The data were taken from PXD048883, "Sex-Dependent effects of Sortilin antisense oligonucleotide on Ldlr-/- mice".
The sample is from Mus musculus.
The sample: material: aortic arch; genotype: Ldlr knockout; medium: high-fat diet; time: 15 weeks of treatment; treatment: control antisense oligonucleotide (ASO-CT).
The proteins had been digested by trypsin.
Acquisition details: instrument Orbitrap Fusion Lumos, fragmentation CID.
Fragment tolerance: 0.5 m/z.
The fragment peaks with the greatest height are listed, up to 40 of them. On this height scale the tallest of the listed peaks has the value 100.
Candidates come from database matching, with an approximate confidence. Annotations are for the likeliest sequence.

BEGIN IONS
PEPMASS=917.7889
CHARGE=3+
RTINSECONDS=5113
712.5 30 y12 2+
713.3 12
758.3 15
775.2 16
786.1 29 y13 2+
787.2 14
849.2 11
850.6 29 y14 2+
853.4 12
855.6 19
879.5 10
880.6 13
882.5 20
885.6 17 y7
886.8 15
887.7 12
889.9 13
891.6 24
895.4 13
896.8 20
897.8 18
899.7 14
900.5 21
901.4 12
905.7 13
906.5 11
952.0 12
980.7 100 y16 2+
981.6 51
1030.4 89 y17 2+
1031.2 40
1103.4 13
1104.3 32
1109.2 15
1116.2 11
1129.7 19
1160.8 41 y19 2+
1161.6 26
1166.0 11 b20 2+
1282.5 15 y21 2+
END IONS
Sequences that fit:
1. TSNENFVLM[Oxidation]EFPIEAQDHVLVFR (confident, 99%)
Modifications: oxidation on M9
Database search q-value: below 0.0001
Source protein: Platelet endothelial cell adhesion molecule (Pecam1, Q08481)
Location: 172-194
Protein's organism: Mus musculus